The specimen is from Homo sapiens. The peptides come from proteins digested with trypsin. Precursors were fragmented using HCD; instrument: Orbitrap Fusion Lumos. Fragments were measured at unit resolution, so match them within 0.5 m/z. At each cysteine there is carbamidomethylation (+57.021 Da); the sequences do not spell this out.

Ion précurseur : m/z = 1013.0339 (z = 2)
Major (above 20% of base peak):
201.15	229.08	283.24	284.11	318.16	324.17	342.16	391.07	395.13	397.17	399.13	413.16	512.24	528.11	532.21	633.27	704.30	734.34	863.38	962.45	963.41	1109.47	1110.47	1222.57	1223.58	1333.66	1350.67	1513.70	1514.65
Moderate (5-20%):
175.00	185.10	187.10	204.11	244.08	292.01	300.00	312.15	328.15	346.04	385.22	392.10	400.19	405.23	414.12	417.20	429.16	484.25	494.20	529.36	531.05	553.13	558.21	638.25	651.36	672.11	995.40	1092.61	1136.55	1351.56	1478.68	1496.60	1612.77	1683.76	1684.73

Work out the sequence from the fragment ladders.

Neutral precursor mass: 2024.053 Da, from m/z 1013.0339 at charge 2+.

y ladder, read from the C-terminal end, beginning with water plus a proton (19.018):
y2 204.11: +185.09 = a gap consistent with A + N, or G + K/Q
y3 318.16: +114.05 = N
y4 417.20: +99.04 = V
y5 532.21: +115.01 = D
y6 633.27: +101.06 = T
y7 734.34: +101.07 = T
y8 863.38: +129.04 = E
y9 962.45: +99.07 = V
y10 1109.47: +147.02 = F
y11 1222.57: +113.10 = L/I
y12 1350.67: +128.10 = K/Q
y13 1513.70: +163.03 = Y
y14 1612.77: +99.07 = V
y15 1683.76: +70.99 = A
Interval from the last y ion to the full peptide (MH+): 341.30 = a stretch of undetermined residues

b series, read from the N-terminus, beginning at a proton (1.007):
b2 229.08: +228.07 = a gap consistent with D + L/I, or E + V, or M + P, or N + N
b3 342.16: +113.08 = L/I
b4 413.16: +71.00 = A
b5 512.24: +99.08 = V

Reading, N- to C-terminus: <228.07>LAVY(K/Q)LFVETTDVN<185.09> (unresolved stretches are given as masses). Any L could be I.

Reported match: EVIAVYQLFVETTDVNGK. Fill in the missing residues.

The gap of 228.07 is EV, calculated 228.111.
The gap of 185.09 is GK, calculated 185.116.
Its calculated mass is 2024.047 Da, and the precursor gives 2024.053.

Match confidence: firm, 99%
What each peak is:
187.10 y2-NH3
201.15 a2
204.11 y2
229.08 b2
318.16 y3
324.17 b3-H2O
342.16 b3
385.22 a4
395.13 b4-H2O
399.13 y4-H2O
413.16 b4
414.12 b4 M+1
417.20 y4
484.25 a5
494.20 b5-H2O
512.24 b5
532.21 y5
633.27 y6
734.34 y7
863.38 y8
962.45 y9
963.41 y9 M+1
1109.47 y10
1110.47 y10 M+1
1222.57 y11
1223.58 y11 M+1
1333.66 y12-NH3
1350.67 y12
1351.56 y12 M+1
1496.60 y13-NH3
1513.70 y13
1514.65 y13 M+1
1612.77 y14
1683.76 y15
1684.73 y15 M+1